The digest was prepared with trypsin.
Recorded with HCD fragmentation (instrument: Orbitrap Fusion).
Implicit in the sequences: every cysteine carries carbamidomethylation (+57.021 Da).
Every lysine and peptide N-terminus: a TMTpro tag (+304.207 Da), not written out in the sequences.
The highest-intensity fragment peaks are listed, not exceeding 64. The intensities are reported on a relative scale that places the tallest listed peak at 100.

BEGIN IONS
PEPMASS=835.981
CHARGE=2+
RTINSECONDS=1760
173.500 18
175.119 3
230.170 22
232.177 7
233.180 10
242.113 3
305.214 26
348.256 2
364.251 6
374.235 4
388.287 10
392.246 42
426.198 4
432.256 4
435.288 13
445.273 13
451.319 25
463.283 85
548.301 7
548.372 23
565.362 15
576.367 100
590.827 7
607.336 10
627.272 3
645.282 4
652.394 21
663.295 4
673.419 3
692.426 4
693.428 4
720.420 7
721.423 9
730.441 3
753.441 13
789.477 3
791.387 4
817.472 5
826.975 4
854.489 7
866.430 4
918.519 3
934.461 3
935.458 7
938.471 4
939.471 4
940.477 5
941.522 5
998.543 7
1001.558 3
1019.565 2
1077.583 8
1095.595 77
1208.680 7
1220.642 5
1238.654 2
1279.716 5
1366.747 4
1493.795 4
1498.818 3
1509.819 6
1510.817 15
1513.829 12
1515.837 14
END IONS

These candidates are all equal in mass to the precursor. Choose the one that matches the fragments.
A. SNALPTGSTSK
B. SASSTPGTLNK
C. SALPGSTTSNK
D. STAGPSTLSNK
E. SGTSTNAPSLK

C, which is SALPGSTTSNK.

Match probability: 99%
Peak assignments:
451.319	y1
565.362	y2
652.394	y3
753.441	y4
854.489	y5
941.522	y6
998.543	y7
1095.595	y8
548.301	y8^2
1208.680	y9
1279.716	y10
392.246	b1
463.283	b2
576.367	b3
673.419	b4
730.441	b5
817.472	b6
918.519	b7
1019.565	b8
1220.642	b10
1077.583	y8-H2O
445.273	b2-H2O
1001.558	b8-H2O
364.251	a1
435.288	a2
548.372	a3
789.477	a6
826.975	precursor-H2O^2
242.113	internal-PGS
305.214	tag ion